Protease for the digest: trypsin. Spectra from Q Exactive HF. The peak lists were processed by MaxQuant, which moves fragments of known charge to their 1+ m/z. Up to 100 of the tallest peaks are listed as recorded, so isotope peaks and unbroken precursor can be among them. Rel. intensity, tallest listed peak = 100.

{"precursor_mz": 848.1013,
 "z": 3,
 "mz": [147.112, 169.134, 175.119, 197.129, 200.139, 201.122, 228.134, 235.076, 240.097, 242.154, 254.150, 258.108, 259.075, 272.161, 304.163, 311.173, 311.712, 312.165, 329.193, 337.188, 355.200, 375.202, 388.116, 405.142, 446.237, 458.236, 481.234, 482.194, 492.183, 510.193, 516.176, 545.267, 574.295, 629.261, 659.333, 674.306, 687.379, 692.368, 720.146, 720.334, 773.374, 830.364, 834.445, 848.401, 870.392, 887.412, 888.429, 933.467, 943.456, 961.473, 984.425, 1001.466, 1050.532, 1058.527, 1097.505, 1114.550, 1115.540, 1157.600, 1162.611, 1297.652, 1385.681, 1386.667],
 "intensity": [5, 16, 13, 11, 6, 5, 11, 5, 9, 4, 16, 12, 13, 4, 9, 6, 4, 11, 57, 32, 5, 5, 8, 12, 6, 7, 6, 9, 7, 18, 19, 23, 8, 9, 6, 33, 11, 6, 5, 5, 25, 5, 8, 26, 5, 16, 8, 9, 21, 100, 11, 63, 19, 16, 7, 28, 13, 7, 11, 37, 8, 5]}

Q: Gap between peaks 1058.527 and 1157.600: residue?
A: The gap amounts to 99.073; the matching residue is valine (V) at residue mass 99.068.

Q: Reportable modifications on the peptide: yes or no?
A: No modification to report.

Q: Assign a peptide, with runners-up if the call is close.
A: EGDAHPLGALPVGTLINNVESEPGR
How sure: 0.99

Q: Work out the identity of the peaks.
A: 169.13 PV-CO internal | 175.12 y1 | 197.13 PV internal | 200.14 IN-CO internal | 228.13 IN internal | 254.15 PVG internal | 272.16 GTL internal | 312.17 y3-NH3 | 329.19 y3 | 355.20 PVGT internal | 458.24 y4 | 481.23 b10++ | 492.18 b5-H2O | 510.19 b5 | 545.27 y5 | 674.31 y6 | 720.33 b7 | 773.37 y7 | 870.39 y8-NH3 | 887.41 y8 | 943.46 b10-H2O | 961.47 b10 | 984.43 y9-NH3 | 1001.47 y9 | 1058.53 b11 | 1114.55 y10 | 1157.60 b12 | 1297.65 b14-H2O

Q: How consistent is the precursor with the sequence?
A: Error -0.1 ppm vs. calculated m/z 848.1014.

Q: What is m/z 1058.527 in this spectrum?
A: m/z 1058.527 is labelled b11, which refers to the first 11 residues (EGDAHPLGALP), charge 1+.